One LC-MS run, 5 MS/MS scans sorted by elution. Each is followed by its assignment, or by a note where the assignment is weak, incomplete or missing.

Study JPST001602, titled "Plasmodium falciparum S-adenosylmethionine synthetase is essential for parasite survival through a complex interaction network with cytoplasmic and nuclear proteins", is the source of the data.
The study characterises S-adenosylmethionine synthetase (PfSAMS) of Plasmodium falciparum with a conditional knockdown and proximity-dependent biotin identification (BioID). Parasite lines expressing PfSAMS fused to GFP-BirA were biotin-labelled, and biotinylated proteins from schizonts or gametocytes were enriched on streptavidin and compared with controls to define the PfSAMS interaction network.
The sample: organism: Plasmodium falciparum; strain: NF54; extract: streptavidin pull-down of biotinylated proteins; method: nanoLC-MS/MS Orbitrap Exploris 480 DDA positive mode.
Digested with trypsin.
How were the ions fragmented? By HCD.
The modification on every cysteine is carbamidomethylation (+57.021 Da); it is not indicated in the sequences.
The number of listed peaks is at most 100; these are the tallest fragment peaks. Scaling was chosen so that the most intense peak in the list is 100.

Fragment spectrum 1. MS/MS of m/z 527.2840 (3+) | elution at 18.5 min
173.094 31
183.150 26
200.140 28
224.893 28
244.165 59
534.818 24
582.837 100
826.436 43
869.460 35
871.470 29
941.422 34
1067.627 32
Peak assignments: 582.837 [y10++], 244.165 [y2+], 1067.627 [y9+], 173.094 [a2+]
Match: EATNPPVIQEEKPK
How sure: tentative

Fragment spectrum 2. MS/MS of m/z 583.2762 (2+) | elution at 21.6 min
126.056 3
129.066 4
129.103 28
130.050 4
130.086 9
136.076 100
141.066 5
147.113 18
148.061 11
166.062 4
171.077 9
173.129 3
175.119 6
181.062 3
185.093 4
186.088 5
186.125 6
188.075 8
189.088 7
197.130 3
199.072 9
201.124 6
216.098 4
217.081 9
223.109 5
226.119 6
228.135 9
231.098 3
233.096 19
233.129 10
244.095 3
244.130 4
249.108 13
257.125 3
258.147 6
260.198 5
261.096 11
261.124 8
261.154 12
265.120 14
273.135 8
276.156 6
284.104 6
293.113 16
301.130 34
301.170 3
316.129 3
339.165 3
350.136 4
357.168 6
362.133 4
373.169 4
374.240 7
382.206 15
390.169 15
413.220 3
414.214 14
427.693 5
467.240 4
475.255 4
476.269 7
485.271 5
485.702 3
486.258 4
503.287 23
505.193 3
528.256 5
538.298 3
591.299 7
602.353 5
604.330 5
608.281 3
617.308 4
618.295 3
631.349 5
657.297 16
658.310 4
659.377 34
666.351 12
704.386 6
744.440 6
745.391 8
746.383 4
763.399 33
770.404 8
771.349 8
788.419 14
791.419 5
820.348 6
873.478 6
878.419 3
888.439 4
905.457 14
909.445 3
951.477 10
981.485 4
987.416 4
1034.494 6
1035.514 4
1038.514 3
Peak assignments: 129.103 [y1-H2O+], 233.096 [a2+], 147.113 [y1+], 905.457 [y8+], 130.086 [y1-NH3+], 591.299 [y5+], 476.269 [y4+], 704.386 [y6+], 1034.494 [y9+], 791.419 [y7+], 260.198 [y2+], 888.439 [y8-NH3+]
Match: MENSIDSELK
How sure: good
Formula: C47H80N12O20S | Backbone bonds with an ion: 8 of 9
Further peaks fit a co-eluting peptide: YHINENTDPYEINK [z=3] - 261.154 [y2+], 301.130 [b2+], 374.240 [y3+], 414.214 [b3+], 528.256 [b4+], 657.297 [b5+], 666.351 [y5+], 763.399 [y6+], 987.416 [b8+]

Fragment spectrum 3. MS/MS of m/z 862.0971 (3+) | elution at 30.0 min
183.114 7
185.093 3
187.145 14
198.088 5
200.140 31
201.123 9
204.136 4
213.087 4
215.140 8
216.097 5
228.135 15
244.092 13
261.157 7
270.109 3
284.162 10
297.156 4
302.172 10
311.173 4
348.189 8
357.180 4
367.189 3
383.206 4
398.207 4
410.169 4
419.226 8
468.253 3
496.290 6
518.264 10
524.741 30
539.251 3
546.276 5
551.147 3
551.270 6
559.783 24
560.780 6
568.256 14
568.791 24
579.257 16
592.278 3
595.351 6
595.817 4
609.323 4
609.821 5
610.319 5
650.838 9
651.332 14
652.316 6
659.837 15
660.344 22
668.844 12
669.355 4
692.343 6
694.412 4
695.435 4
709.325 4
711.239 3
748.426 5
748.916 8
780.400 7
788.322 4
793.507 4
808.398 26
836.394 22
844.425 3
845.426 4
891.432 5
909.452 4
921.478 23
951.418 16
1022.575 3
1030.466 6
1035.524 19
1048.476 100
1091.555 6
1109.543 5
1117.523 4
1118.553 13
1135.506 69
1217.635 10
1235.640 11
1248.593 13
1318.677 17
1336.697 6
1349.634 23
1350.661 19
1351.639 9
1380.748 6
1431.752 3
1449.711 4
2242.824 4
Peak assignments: 1048.476 [y11+], 1135.506 [y12+], 200.140 [a2+], 524.741 [y11++], 808.398 [b8+], 568.791 [b11++], 559.783 [b11-H2O++], 1349.634 [y14+], 921.478 [b9+], 660.344 [b13-H2O++ M+1], 836.394 [y9+], 1035.524 [b10+], 1318.677 [b13-H2O+], 951.418 [y10+], 579.257 [y6+], 659.837 [b13-H2O++], 228.135 [b2+], 568.256 [y12++], 187.145 [int TI-CO], 1118.553 [b11-H2O+], 1248.593 [y13+], 668.844 [b13++], 1235.640 [b12+], 518.264 [b10++], 1217.635 [b12-H2O+], 284.162 [int TVT-H2O], 302.172 [int TVT], 201.123 [int TV], 215.140 [int TI], 419.226 [y5+], 348.189 [y4+], 780.400 [a8+], 261.157 [y3+], 183.114 [int TV-H2O], 1030.466 [y11-H2O+], 1336.697 [b13+], 692.343 [y7+], 610.319 [b12-H2O++ M+2], 609.821 [b12-H2O++ M+1], 198.088 [int NT-H2O], 216.097 [int NT], 357.180 [b3+], 609.323 [b12-H2O++], 204.136 [y2+], 709.325 [b7+], 213.087 [int PD], 1431.752 [b14-H2O+], 270.109 [int PDG], 185.093 [int SP]
Match: NLEGHTGVLNTVTISPDGSLCASGGK
How sure: firm
Formula: C107H178N32O40S | Backbone bonds with an ion: 19 of 25

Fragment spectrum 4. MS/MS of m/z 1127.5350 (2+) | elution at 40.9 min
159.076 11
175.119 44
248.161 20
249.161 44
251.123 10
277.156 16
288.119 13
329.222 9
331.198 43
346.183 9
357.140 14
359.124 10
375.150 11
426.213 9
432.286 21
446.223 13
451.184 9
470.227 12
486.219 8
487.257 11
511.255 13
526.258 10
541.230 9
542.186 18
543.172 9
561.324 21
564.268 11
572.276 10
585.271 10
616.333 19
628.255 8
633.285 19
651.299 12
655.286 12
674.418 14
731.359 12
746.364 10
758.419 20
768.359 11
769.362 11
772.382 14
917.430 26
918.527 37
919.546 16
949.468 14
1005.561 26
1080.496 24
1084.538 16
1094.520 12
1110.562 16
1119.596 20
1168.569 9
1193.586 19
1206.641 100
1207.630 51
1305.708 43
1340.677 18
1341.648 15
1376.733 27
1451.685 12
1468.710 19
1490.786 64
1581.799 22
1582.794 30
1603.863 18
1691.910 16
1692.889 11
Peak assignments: 331.198 [y3+], 1582.794 [y14+ M+1], 917.430 [y9+], 1080.496 [y10+], 1581.799 [y14+], 1468.710 [y13+], 616.333 [y6+], 1193.586 [y11+], 542.186 [b5-H2O+], 446.223 [y4+], 655.286 [b6-H2O+], 1451.685 [y13-NH3+], 731.359 [y7+], 769.362 [b7-H2O+ M+1], 768.359 [b7-H2O+], 359.124 [b3+], 543.172 [b5-NH3+]
Match: NEDNSIIQFLYGEDGIDPSK
How sure: firm
Formula: C98H148N24O37 | Backbone bonds with an ion: 10 of 19

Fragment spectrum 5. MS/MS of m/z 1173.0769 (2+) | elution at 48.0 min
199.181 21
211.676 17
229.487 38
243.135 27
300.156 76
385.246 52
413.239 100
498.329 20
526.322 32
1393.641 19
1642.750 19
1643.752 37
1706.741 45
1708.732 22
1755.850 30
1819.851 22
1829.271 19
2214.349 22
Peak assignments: 413.239 [b4+], 300.156 [b3+], 385.246 [a4+], 1706.741 [y14+], 1643.752 [b14+ M+1], 526.322 [b5+], 243.135 [b2+], 1819.851 [y15+], 498.329 [a5+], 1642.750 [b14+]
Match: IEGIILGFDEYMNM(ox)VLDQTK
How sure: tentative
Other candidates: IEGIILGFDEYM(ox)NMVLDQTK, tentative
Positional isomers that this scan does not fully resolve.